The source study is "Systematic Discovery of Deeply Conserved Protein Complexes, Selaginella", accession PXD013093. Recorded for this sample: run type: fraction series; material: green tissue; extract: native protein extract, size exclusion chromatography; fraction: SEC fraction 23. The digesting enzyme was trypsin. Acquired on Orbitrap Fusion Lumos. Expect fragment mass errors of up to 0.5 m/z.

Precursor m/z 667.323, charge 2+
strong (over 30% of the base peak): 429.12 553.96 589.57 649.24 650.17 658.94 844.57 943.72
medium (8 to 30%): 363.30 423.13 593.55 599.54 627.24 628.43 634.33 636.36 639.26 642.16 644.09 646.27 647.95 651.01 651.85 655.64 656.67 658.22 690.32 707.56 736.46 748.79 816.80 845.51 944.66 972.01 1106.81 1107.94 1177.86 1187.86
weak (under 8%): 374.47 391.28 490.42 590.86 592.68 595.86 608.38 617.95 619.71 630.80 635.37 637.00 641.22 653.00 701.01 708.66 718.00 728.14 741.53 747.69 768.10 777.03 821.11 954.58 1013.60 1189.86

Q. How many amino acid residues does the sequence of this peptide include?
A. 12 amino acid residues.

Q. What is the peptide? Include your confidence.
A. GVAYVHNTESEK [almost certain, 99%]

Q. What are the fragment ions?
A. 593.55 = y5 | 707.56 = y6 | 844.57 = y7 | 423.13 = y7(2+) | 943.72 = y8 | 1106.81 = y9 | 553.96 = y9(2+) | 1177.86 = y10 | 589.57 = y10(2+) | 639.26 = y11(2+) | 391.28 = b4 | 490.42 = b5 | 741.53 = b7 | 1187.86 = b11 | 954.58 = b9-NH3 | 363.30 = y3 or a4 | 708.66 = y6 isotope | 845.51 = y7 isotope | 944.66 = y8 isotope | 1107.94 = y9 isotope

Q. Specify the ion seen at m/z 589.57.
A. The peak at m/z 589.57 belongs to y10(2+), i.e. the last 10 residues (AYVHNTESEK), charge 2+.

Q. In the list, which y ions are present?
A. y5, y6, y7, y8, y9, y10 and y11.

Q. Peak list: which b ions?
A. b4, b5, b7 and b11.